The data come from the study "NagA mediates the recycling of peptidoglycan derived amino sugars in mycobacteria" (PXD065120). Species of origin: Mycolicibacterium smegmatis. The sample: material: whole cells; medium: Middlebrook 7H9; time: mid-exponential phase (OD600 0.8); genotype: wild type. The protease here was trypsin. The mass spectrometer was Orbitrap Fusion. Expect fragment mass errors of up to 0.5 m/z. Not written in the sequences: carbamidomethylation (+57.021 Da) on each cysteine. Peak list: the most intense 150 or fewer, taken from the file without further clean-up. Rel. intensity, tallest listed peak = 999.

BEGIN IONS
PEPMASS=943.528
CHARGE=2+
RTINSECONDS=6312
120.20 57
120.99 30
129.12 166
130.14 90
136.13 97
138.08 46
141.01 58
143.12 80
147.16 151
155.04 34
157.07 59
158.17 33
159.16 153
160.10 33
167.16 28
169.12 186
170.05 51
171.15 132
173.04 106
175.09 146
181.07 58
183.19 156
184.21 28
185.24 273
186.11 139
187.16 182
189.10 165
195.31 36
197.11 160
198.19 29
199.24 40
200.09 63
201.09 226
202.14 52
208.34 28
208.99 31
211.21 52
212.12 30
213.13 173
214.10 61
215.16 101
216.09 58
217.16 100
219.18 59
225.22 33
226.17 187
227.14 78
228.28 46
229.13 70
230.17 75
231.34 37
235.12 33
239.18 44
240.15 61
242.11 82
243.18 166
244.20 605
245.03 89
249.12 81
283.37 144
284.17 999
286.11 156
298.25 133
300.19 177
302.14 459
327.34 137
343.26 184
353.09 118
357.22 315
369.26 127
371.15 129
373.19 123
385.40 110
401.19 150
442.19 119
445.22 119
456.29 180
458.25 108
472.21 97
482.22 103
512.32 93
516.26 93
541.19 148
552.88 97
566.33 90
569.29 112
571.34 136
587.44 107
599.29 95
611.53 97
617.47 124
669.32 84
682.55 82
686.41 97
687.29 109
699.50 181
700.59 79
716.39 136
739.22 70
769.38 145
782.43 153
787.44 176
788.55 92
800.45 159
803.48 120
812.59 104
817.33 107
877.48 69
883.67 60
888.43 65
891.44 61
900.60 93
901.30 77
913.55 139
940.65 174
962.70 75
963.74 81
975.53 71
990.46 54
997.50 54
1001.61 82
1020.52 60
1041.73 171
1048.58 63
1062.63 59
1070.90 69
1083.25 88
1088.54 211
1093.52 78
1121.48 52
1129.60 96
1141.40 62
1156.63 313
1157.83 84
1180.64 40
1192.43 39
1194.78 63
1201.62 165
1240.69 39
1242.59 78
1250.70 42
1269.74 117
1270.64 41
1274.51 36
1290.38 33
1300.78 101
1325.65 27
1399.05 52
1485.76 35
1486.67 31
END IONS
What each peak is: 147.16 is y1 +K; 244.20 is y2 +P; 357.22 is y3 +L; 699.50 is y6 +TQL; 812.59 is y7 +L; 883.67 is y8 +A; 940.65 is y9 +G; 1041.73 is y10 +T; 1156.63 is y11 +D; 1269.74 is y12 +I; 1485.76 is y14 +SE; 189.10 is b2 +TS; 302.14 is b3 +L; 401.19 is b4 +V; 617.47 is b6 +SE; 129.12 is y1-H2O; 226.17 is y2-H2O; 171.15 is b2-H2O; 284.17 is b3-H2O; 599.29 is b6-H2O; 373.19 is a4; 975.53 is a10; 700.59 is y6 M+1; 1157.83 is y11 M+1; 1486.67 is y14 M+1
Likeliest peptide: TSLVSEIDTGALTQLLPK (confident, 99%)
Modifications: none | Molecular formula: C83H144N20O29 | Monoisotopic mass: 1885.0408 Da | Matched intensity: 31% | Protein: Acetylglutamate kinase (argB, A0QYT0) | Observed mass: 1885.041 Da